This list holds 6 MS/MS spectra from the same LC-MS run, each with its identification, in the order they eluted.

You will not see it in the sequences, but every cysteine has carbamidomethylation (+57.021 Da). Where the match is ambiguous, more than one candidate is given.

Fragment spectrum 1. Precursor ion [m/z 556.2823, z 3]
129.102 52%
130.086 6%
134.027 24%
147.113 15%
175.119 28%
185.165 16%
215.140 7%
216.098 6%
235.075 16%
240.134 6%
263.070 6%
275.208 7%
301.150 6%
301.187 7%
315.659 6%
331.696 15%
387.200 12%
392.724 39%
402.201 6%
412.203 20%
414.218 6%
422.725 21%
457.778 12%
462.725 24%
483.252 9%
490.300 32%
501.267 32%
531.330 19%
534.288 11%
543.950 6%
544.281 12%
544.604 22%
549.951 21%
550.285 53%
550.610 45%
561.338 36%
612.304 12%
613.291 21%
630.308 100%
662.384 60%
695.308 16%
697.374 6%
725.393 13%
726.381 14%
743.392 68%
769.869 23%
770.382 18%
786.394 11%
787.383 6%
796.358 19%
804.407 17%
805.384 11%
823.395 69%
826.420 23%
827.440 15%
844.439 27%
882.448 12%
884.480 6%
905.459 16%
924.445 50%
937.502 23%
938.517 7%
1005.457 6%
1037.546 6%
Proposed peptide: KGDTVELTCTASQ(+0.98)KK
Assignment confidence: 0.99
Close rivals: nothing close
Assignments:
* 630.308 = b6
* 823.395 = y7
* 743.392 = b7
* 550.285 = prec-18(3+)
* 129.102 = y1-18
* 924.445 = y8
* 550.610 = prec-17(3+)
* 501.267 = b5
* 844.439 = b8
* 462.725 = y8(2+)
* 826.420 = b8-18
* 769.869 = y14(2+)
* 422.725 = b8(2+)
* 412.203 = y7(2+)
* 147.113 = y1
* 612.304 = b6-18
* 805.384 = y7-18
* 483.252 = b5-18
* 275.208 = y2
* 215.140 = int(LT)
* 402.201 = b4
* 301.150 = b3
* 315.659 = b6(2+)
* 130.086 = y1-17

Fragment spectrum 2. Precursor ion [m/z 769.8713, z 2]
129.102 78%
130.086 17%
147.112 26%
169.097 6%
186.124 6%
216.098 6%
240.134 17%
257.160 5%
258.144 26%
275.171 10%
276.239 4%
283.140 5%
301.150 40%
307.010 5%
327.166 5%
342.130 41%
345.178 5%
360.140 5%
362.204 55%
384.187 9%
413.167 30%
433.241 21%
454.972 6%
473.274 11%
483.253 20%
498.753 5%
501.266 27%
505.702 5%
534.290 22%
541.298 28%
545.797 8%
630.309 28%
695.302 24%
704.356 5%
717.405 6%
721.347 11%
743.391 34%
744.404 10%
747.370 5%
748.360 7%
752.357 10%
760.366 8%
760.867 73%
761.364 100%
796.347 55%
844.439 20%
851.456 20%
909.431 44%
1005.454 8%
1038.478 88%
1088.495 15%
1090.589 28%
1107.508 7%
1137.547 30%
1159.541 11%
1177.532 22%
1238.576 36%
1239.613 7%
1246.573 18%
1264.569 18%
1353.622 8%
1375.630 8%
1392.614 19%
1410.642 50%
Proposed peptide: KGDTVELTCTASQ(+0.98)K
Assignment confidence: 0.99
Close rivals: nothing close
Assignments:
* 761.364 = prec-17(2+)
* 1038.478 = y9
* 129.102 = y1-18
* 760.867 = prec-18(2+)
* 796.347 = y7
* 1410.642 = y13
* 909.431 = y8
* 301.150 = b3
* 743.391 = b7
* 1137.547 = y10
* 630.309 = b6
* 501.266 = b5
* 147.112 = y1
* 258.144 = y2-18
* 695.302 = y6
* 844.439 = b8
* 483.253 = b5-18
* 1392.614 = b13
* 1246.573 = b12-17
* 130.086 = y1-17
* 1088.495 = b10-17
* 1159.541 = b11-17
* 473.274 = a5
* 384.187 = b4-18
* 1353.622 = y12
* 169.097 = b2-17
* 186.124 = b2
* 345.178 = y3-18
* 283.140 = b3-18

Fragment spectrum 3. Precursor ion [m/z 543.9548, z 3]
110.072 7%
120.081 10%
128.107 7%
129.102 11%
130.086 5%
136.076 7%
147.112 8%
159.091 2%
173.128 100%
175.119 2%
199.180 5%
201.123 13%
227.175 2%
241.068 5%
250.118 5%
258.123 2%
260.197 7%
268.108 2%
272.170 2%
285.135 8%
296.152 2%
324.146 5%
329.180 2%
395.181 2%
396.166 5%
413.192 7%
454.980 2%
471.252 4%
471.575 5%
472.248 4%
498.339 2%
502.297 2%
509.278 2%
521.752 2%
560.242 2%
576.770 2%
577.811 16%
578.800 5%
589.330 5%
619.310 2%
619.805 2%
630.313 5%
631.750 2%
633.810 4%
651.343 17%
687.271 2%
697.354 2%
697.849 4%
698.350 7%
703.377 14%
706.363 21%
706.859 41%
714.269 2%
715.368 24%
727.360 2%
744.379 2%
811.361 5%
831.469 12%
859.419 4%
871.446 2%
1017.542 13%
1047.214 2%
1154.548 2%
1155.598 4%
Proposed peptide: SIQFHWKNSNQIK
Assignment confidence: 0.99
Close rivals: nothing close
Assignments:
* 173.128 = a2
* 706.859 = y11-17(2+)
* 715.368 = y11(2+)
* 706.363 = y11-18(2+)
* 651.343 = y10(2+)
* 577.811 = y9(2+)
* 703.377 = y6
* 201.123 = b2
* 1017.542 = y8
* 831.469 = y7
* 129.102 = y1-18
* 120.081 = imm. F
* 147.112 = y1
* 285.135 = int(FH)
* 110.072 = imm. H
* 260.197 = y2
* 413.192 = int(QFH)
* 130.086 = y1-17
* 589.330 = y5
* 324.146 = int(HW)
* 509.278 = y8(2+)
* 502.297 = y4
* 159.091 = imm. W
* 329.180 = b3
* 296.152 = int(HW-28)

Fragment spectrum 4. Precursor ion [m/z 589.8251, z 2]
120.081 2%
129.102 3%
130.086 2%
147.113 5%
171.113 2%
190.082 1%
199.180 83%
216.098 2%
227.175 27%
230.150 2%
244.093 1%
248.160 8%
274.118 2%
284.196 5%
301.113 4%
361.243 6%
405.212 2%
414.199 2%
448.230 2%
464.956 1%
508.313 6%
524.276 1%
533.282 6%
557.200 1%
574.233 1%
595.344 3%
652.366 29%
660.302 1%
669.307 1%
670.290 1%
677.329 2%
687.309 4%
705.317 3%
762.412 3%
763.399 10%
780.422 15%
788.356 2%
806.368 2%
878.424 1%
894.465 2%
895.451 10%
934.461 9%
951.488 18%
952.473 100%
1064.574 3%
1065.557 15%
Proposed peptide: ILGN(+0.98)QGSFLTK
Assignment confidence: 0.99
Close rivals: nothing close
Assignments:
* 952.473 = y9
* 199.180 = a2
* 652.366 = y6
* 227.175 = b2
* 1065.557 = y10
* 780.422 = y7
* 895.451 = y8
* 763.399 = y7-17
* 934.461 = y9-18
* 248.160 = y2
* 508.313 = y4
* 361.243 = y3
* 533.282 = y10(2+)
* 284.196 = b3
* 147.113 = y1
* 301.113 = int(GN(+0.98)Q)
* 595.344 = y5
* 129.102 = y1-18
* 762.412 = y7-18
* 171.113 = int(LG)
* 414.199 = int(LGN(+0.98)Q)
* 130.086 = y1-17
* 120.081 = imm. F
* 230.150 = y2-18
* 216.098 = int(N(+0.98)Q-28)
* 405.212 = int(GSFL)
* 448.230 = y8(2+)
* 244.093 = int(N(+0.98)Q)
* 524.276 = y10-18(2+)
* 878.424 = y8-17

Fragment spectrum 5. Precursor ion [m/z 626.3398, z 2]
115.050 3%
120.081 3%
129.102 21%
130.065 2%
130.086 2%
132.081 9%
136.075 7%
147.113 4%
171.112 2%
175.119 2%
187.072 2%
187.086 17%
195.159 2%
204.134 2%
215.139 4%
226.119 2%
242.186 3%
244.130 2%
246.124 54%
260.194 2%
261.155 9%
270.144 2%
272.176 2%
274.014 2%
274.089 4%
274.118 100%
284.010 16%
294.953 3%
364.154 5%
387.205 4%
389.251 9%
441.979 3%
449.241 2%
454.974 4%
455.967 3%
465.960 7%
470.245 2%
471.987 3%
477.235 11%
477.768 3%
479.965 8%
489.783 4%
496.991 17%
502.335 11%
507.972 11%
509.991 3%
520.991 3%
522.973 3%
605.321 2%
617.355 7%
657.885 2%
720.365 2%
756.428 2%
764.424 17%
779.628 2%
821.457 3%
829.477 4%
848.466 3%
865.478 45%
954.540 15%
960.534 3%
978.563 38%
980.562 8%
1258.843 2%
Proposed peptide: SWITFDLKNK
Assignment confidence: 0.99
Close rivals: nothing close
Assignments:
* 274.118 = b2
* 246.124 = a2
* 865.478 = y7
* 978.563 = y8
* 129.102 = y1-18
* 764.424 = y6
* 477.235 = int(ITFD)
* 502.335 = y4
* 389.251 = y3
* 261.155 = y2
* 617.355 = y5
* 215.139 = int(IT)
* 387.205 = b3
* 489.783 = y8(2+)
* 147.113 = y1
* 120.081 = imm. F
* 242.186 = int(LK)
* 130.086 = y1-17
* 470.245 = b4-18
* 244.130 = y2-17

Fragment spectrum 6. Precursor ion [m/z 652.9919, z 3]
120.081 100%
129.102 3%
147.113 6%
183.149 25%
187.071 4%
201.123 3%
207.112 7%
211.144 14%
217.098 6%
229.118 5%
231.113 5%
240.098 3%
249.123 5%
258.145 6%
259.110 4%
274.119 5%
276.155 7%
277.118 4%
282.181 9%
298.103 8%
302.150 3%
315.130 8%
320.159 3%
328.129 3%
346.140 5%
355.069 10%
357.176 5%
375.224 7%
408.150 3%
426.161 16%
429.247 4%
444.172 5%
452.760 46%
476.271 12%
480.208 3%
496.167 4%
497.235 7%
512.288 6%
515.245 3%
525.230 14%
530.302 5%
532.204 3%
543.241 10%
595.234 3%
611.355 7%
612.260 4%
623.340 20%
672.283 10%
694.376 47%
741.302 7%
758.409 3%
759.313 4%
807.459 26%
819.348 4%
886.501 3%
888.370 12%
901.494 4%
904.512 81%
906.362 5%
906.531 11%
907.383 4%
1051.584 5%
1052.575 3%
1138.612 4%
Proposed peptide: EGEQVEFSFPLAFTVEK
Assignment confidence: 0.99
Close rivals: nothing close
Assignments:
* 120.081 = imm. F
* 904.512 = y8
* 694.376 = y6
* 452.760 = y8(2+)
* 807.459 = y7
* 183.149 = int(PL-28)
* 623.340 = y5
* 426.161 = b4-18
* 525.230 = b5-18
* 211.144 = int(PL)
* 888.370 = b8-18
* 476.271 = y4
* 672.283 = b6
* 543.241 = b5
* 282.181 = int(PLA)
* 315.130 = int(GEQ)
* 298.103 = b3-18
* 276.155 = y2
* 375.224 = y3
* 147.113 = y1
* 258.145 = y2-18
* 231.113 = int(FT-18)
* 229.118 = int(VE)
* 444.172 = b4
* 1051.584 = y9
* 357.176 = int(EQV)
* 249.123 = int(FT)
* 187.071 = b2
* 429.247 = int(FPLA)
* 277.118 = int(EF)
* 819.348 = b7
* 1138.612 = y10
* 129.102 = y1-18
* 201.123 = int(TV)
* 320.159 = int(AFT)
* 302.150 = int(AFT-18)
* 886.501 = y8-18
* 515.245 = a5

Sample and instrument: Sample organism: Homo sapiens. The proteins underwent trypsin digestion. Fragmentation method: HCD.